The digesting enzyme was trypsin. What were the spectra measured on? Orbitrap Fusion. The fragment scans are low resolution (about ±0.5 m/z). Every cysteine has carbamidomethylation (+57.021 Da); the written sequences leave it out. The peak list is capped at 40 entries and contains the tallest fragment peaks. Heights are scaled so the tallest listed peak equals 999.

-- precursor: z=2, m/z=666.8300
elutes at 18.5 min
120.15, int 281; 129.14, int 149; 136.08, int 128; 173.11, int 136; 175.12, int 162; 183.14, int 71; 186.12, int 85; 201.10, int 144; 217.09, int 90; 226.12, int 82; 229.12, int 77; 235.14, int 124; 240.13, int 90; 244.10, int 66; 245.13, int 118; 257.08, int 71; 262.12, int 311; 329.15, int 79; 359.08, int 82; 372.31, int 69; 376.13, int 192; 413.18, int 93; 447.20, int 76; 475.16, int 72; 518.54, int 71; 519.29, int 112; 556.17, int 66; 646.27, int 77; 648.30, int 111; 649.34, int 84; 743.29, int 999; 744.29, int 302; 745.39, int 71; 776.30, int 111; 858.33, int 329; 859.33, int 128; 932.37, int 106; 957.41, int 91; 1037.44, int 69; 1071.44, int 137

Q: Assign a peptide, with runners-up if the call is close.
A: FNNVDPGTVVDR
Reliability: 99%

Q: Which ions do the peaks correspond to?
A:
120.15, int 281 none; 129.14, int 149 none; 136.08, int 128 none; 173.11, int 136 none; 175.12, int 162 y1; 183.14, int 71 none; 186.12, int 85 none; 201.10, int 144 none; 217.09, int 90 none; 226.12, int 82 none; 229.12, int 77 none; 235.14, int 124 none; 240.13, int 90 none; 244.10, int 66 b2-18; 245.13, int 118 b2-17; 257.08, int 71 none; 262.12, int 311 b2; 329.15, int 79 none; 359.08, int 82 b3-17; 372.31, int 69 none; 376.13, int 192 b3; 413.18, int 93 none; 447.20, int 76 a4; 475.16, int 72 b4; 518.54, int 71 none; 519.29, int 112 none; 556.17, int 66 none; 646.27, int 77 y6; 648.30, int 111 none; 649.34, int 84 none; 743.29, int 999 y7; 744.29, int 302 none; 745.39, int 71 none; 776.30, int 111 none; 858.33, int 329 y8; 859.33, int 128 y8 13C; 932.37, int 106 none; 957.41, int 91 y9; 1037.44, int 69 none; 1071.44, int 137 y10

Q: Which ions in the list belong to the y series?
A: y1, y6, y7, y8, y9 and y10.